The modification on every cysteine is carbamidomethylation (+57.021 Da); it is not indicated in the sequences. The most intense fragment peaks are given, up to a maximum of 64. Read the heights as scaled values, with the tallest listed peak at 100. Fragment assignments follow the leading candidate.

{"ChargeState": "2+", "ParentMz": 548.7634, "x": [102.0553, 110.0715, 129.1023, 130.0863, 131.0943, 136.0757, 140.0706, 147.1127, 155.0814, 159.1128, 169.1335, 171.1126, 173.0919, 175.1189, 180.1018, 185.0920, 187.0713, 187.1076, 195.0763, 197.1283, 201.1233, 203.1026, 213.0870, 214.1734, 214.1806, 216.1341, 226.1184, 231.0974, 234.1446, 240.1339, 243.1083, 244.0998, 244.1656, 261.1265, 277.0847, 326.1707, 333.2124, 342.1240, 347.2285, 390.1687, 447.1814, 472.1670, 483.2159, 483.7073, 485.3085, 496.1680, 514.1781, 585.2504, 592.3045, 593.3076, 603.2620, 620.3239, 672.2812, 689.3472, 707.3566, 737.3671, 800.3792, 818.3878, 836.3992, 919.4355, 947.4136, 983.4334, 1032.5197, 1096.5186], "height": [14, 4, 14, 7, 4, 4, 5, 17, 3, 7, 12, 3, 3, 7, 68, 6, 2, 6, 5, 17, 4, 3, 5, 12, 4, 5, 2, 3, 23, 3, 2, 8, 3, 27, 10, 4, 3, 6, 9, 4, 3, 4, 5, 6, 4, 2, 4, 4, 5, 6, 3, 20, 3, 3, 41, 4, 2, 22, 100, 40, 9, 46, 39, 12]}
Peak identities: y1 (147.1127) | y2 (234.1446) | y3 (347.2285) | y6 (620.3239) | y7 (707.3566) | y8 (836.3992) | y9 (983.4334) | b2 (261.1265) | b3 (390.1687) | y1-H2O (129.1023) | y1-NH3 (130.0863) | y2-H2O (216.1341) | y7-H2O (689.3472) | y8-H2O (818.3878) | y9-CH4SO (919.4355) | y9-H2O++ (483.2159) | y9-NH3++ (483.7073) | b2-CH4SO (197.1283) | b3-CH4SO (326.1707) | prec (1096.5186) | internal LS (201.1233) | internal M(+15.99)E (277.0847) | immonium E (102.0553)
Match: IM(+15.99)ESGSELSK (confidence 99%)
Modifications: oxidation on M2 | Monoisotopic mass: 1095.5118 Da | Explained intensity: 61% | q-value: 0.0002 | Organism: Homo sapiens | Observed mass: 1095.512 Da

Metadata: organism=Homo sapiens. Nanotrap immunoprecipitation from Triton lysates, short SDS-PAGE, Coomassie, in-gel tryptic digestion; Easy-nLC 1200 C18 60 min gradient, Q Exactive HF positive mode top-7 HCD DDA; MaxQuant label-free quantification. Sample details: strain: U2OS; material: cell lysate pull-down (bound fraction); extract: nanotrap immunoprecipitation. Digestion protease: trypsin. The data come from Q Exactive HF. Fragment peaks have been charge-reduced to 1+ wherever their charge could be determined.